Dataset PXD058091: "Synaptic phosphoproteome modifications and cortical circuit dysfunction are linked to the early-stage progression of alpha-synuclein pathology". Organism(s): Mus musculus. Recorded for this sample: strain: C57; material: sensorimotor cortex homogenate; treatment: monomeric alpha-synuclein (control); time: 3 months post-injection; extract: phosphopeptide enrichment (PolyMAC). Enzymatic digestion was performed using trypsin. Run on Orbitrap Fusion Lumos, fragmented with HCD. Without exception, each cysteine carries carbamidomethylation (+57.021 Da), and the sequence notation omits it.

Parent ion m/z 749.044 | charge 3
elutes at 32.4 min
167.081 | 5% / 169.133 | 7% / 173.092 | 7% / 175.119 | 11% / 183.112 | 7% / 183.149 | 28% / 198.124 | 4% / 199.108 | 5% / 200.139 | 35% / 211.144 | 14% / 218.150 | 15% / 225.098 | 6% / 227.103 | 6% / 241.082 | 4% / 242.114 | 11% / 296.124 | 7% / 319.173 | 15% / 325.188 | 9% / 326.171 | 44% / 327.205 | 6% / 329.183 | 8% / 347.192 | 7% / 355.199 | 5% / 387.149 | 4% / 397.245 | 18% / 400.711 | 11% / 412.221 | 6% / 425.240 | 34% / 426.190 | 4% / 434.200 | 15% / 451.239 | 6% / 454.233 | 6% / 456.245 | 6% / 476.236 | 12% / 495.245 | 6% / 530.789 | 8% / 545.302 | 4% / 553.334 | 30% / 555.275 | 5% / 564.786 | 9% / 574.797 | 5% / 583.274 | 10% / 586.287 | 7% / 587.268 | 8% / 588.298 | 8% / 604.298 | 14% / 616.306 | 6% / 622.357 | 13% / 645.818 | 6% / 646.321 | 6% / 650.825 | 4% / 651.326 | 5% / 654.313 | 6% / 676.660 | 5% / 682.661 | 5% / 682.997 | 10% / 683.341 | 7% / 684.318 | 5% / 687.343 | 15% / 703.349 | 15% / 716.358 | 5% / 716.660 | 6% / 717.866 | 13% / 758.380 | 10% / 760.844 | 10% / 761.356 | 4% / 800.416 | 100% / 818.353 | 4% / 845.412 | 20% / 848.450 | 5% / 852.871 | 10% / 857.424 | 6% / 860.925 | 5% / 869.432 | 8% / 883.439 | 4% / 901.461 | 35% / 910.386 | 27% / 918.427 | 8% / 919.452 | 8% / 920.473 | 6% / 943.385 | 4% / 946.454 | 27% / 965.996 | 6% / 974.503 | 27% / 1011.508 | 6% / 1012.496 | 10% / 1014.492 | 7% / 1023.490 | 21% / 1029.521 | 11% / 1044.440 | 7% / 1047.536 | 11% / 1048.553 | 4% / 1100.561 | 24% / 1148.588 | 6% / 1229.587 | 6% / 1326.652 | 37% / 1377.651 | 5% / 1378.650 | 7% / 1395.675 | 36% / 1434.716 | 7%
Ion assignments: 183.112: b2-NH3 | 183.149: int PL-CO | 199.108: int TP | 200.139: b2 | 211.144: int PL | 218.150: y2 | 227.103: int PE | 325.188: int PVQ | 326.171: int PLD | 329.183: y3-H2O | 347.192: y3 | 387.149: int QEE | 400.711: y7 2+ | 425.240: int PLDV | 451.239: y8 2+ | 454.233: int PVQE | 476.236: y4 | 553.334: int PLDVK | 583.274: int PVQEE | 586.287: y5-H2O | 587.268: y5-NH3 | 604.298: y5 | 654.313: int PVQEEA | 682.661: y18 3+ | 682.997: y18 3+ M+1 | 800.416: y7 | 860.925: y15 2+ | 869.432: y16-H3PO4 2+ | 883.439: y8-H2O | 901.461: y8 | 918.427: y16 2+ | 919.452: b8 | 974.503: y18-H3PO4 2+ | 1011.508: y9-H2O | 1012.496: y9-NH3 | 1014.492: b18 2+ | 1023.490: y18 2+ | 1029.521: y9 | 1100.561: y10 | 1229.587: y11 | 1326.652: y12 | 1395.675: y13-H3PO4
Ranking:
  AKPLDVKS[+79.9663]PEAQTPVQEEAK (0.99)
Calculated monoisotopic mass: 2244.1039 Da
Share of listed intensity explained: 59%
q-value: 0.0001
Source protein: Neurofilament heavy polypeptide (Nefh, P19246)
Organism: Mus musculus